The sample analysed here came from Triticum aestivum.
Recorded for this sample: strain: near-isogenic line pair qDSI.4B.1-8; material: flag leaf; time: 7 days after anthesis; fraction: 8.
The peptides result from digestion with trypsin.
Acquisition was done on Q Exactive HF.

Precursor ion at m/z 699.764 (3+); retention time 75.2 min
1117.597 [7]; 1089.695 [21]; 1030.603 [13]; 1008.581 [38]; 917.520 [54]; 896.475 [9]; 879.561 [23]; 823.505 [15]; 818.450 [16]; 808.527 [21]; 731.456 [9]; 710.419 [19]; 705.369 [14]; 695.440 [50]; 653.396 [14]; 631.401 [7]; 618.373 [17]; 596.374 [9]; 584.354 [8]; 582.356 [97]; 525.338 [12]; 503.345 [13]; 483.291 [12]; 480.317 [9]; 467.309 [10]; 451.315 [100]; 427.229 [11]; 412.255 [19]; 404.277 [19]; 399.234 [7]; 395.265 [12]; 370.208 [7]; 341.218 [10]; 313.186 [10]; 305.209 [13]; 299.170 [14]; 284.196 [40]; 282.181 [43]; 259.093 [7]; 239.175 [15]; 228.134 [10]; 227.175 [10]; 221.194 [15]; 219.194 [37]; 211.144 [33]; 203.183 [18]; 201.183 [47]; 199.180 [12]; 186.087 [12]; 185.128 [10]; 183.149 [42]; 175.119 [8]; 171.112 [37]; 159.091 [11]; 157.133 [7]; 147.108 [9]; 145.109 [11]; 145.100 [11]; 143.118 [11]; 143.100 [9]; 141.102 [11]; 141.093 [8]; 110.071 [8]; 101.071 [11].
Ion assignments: immonium Q = 101.071, a_2 = 143.118, int AI-CO = 157.133, b_2 = 171.112, int PL-CO = 183.149, int AI = 185.128, int GQ = 186.087, int IL-CO = 199.180, int PL = 211.144, int IL = 227.175, int GGI = 228.134, int PLA = 282.181, b_3 = 284.196, int IGQ = 299.170, whole tag = 305.209, int LGAA = 313.186, int PLAL = 395.265, y_1 = 451.315, b_6 = 525.338, y_2 = 582.356, b_7 = 596.374, b_8 = 653.396, y_3 = 695.440, b_9 = 710.419, y_4 = 808.527, b_10 = 823.505, y_5 = 879.561, b_12 = 1008.581, y_7 = 1089.695
Assignment: VAILGAAGGIGQPLALLMK[iTRAQ8plex]
Est. probability: 0.99
Modifications: an iTRAQ 8-plex tag on K19 | Bonds covered: 13 of 18 | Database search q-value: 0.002 | Precursor neutral mass: 2096.270 Da